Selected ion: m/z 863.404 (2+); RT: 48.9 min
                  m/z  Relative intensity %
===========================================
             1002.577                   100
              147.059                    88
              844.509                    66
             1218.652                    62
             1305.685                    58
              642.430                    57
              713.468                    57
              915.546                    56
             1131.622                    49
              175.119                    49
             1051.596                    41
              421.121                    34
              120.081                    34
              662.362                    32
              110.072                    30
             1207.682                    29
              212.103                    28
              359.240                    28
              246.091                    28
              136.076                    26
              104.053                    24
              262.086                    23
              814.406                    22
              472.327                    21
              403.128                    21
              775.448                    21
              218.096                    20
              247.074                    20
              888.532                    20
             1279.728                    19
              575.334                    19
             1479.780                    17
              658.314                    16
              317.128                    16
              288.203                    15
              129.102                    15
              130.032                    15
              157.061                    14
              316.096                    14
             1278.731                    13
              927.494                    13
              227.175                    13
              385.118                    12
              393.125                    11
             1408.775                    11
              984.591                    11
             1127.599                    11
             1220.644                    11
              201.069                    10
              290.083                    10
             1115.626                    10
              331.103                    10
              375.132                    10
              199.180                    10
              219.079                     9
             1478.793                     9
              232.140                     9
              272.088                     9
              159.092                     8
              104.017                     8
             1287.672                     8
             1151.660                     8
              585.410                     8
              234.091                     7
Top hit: MDC(pam)SSESAMAGLLALR (99%)
Modifications: propionamide on C3 | Calculated monoisotopic mass: 1724.7896 Da | Share of listed intensity explained: 51% | Bond coverage: 14 of 15 | Precursor neutral mass: 1724.793 Da | Order not fixed by the main ion series: M1-D2
Fragment annotation:
- Imm-M, 104.053
- y1, 175.119
- LL-CO internal, 199.180
- a2, 219.079
- LL internal, 227.175
- C(pam)S-CO internal, 234.091
- b2, 247.074
- C(pam)S internal, 262.086
- y2, 288.203
- DC(pam) internal, 290.083
- y3, 359.240
- a3, 393.125
- b3, 421.121
- y4, 472.327
- y5, 585.410
- y6, 642.430
- y7, 713.468
- y8, 844.509
- y9, 915.546
- y10, 1002.577
- y11, 1131.622
- y12, 1218.652
- y13-H2O, 1287.672
- y13, 1305.685
Likely co-fragmented peptide: AC(pam)AEAGVYLISPFVGR (2+, m/z 862.45): y2 232.140, b2 246.091, b3 317.128, y5 575.334, y6 662.362, y7 775.448, y8 888.532, y9 1051.596, y11 1207.682, y14 1478.793

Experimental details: Protease: trypsin. The data come from Q Exactive.